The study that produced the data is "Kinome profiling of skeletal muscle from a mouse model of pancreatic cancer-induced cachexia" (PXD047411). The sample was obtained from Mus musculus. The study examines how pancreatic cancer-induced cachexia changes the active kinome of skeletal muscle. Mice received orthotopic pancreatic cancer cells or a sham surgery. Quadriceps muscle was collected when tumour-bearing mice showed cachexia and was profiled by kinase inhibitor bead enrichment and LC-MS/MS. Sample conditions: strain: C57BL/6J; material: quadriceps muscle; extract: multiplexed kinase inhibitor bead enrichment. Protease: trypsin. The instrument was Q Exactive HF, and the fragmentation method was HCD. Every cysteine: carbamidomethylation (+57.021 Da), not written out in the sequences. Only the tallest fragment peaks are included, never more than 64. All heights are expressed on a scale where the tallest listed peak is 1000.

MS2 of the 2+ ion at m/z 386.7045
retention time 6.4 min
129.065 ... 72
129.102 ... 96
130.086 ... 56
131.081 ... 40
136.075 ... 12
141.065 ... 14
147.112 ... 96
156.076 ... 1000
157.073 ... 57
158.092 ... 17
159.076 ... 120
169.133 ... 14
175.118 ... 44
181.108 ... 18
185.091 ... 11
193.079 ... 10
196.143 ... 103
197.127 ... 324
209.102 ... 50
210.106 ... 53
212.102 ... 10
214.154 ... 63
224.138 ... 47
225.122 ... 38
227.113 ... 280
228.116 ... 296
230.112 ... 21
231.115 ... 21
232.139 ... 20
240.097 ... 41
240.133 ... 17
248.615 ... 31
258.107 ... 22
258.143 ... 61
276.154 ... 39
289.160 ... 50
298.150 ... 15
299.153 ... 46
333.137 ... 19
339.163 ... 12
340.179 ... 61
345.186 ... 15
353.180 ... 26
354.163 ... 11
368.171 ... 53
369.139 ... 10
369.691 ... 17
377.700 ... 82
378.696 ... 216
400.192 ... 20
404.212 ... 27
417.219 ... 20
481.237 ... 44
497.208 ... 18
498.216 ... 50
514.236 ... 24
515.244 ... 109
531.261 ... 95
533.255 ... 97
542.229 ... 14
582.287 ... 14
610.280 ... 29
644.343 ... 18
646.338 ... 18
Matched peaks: [(175.118, "y1 +R"), (232.139, "y2 +G"), (289.160, "y3 +G"), (417.219, "y4 +Q"), (531.261, "y5 +N"), (644.343, "y6 +L"), (158.092, "y1-NH3"), (400.192, "y4-NH3"), (514.236, "y5-NH3"), (224.138, "b2-H2O"), (225.122, "b2-NH3"), (339.163, "b3-NH3"), (214.154, "a2"), (377.700, "prec-H2O^2")]
First choice: QLNQGGR
Chance of being right: 0.90
Other candidates: none
Modifications: none
Chemical formula: C30H53N13O11
Precursor mass error: -5.6 ppm
Backbone bonds with an ion: 6 of 6
Source protein: Titin (Ttn, A2ASS6)
Position in protein: 9382-9388
Species: Mus musculus